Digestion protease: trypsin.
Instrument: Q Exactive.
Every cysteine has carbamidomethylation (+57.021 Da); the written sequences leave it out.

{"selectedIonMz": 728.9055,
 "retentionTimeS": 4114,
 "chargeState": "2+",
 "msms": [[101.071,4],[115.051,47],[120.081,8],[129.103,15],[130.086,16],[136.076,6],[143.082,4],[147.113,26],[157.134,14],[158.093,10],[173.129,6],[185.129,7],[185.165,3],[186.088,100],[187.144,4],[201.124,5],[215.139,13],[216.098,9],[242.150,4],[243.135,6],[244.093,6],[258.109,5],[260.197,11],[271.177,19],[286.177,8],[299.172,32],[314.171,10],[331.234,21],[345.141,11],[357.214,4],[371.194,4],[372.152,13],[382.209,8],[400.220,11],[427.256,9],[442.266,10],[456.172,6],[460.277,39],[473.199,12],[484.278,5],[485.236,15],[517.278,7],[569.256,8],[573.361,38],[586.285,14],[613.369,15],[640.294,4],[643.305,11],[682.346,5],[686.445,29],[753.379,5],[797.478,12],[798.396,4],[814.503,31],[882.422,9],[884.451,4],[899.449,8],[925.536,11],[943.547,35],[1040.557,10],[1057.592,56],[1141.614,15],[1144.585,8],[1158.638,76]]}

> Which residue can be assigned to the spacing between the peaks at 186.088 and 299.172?
That is a gap of 113.084, so it matches leucine or isoleucine (L/I) (residue mass 113.084).

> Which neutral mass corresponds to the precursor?
1455.796 Da, the result of (m/z minus 1.00728) times 2.

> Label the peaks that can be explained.
147.113,y1+ +K
260.197,y2+ +I
331.234,y3+ +A
460.277,y4+ +E
573.361,y5+ +I
686.445,y6+ +I
814.503,y7+ +Q
943.547,y8+ +E
1057.592,y9+ +N
1158.638,y10+ +T
115.051,b1+ +[Carbamyl]-A
186.088,b2+ +A
299.172,b3+ +L
400.220,b4+ +T
643.305,b6+ +NE
884.451,b8+ +QI
129.103,y1-H2O+
130.086,y1-NH3+
442.266,y4-H2O+
797.478,y7-NH3+
925.536,y8-H2O+
1040.557,y9-NH3+
1141.614,y10-NH3+
382.209,b4-H2O+
158.093,a2+
271.177,a3+
157.134,AL-CO internal
185.129,AL internal
187.144,LT-CO internal
215.139,LT internal
216.098,TN internal
242.150,QI internal
243.135,IE internal
244.093,NE internal
258.109,EQ internal
286.177,ALT internal
314.171,IEA internal
345.141,TNE internal
371.194,EQI internal
372.152,NEQ internal
427.256,IIEA internal
473.199,TNEQ internal
484.278,EQII internal
485.236,NEQI internal
101.071,Imm-Q

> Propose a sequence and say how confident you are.
#1 [Carbamyl]-AALTNEQIIEAIK | good

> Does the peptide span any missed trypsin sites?
Missed sites: 0.